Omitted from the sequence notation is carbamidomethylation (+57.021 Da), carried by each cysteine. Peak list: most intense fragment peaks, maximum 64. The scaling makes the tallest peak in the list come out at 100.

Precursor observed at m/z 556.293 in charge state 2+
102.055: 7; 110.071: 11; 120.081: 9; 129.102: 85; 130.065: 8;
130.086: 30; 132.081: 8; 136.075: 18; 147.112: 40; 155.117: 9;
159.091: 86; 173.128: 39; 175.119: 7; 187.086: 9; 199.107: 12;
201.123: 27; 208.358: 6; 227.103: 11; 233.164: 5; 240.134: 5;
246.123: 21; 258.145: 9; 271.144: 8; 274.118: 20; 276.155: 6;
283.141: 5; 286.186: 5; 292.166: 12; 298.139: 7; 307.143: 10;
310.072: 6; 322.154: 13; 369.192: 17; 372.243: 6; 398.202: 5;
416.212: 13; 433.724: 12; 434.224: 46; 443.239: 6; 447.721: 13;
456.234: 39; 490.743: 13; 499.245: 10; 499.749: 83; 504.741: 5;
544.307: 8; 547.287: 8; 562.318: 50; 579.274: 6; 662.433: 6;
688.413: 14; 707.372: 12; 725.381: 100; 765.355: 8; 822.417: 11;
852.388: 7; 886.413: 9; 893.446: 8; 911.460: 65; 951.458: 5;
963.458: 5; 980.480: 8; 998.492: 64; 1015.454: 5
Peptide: LSWYKGTEK (very strong, 99%)
Bonds covered: 7 of 8 | Organism: Homo sapiens | Neutral mass: 1110.571 Da | Residues the ladder does not order: G6-T7
Assigned peaks:
102.055,imm(E)
129.102,y(1)-H2O
130.086,y(1)-NH3
136.075,imm(Y)
147.112,y(1)
159.091,imm(W)
173.128,a(2)
201.123,b(2)
246.123,int SW-CO
258.145,y(2)-H2O
274.118,int SW
276.155,y(2)
292.166,int YK
369.192,b(3)-H2O
416.212,y(4)-H2O
434.224,y(4)
447.721,y(7)-NH3^2
456.234,y(7)^2
490.743,y(8)-H2O^2
499.749,y(8)^2
544.307,y(5)-H2O
547.287,parent-H2O^2
562.318,y(5)
707.372,y(6)-H2O
725.381,y(6)
893.446,y(7)-H2O
911.460,y(7)
980.480,y(8)-H2O
998.492,y(8)

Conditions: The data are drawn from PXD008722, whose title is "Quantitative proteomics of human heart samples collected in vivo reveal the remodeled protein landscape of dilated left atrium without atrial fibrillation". Sample organism: Homo sapiens. Sample conditions: material: right atrium biopsy; clinical group: mitral valve regurgitation; fraction: 11. Protease for the digest: trypsin. Setup: Q Exactive, HCD.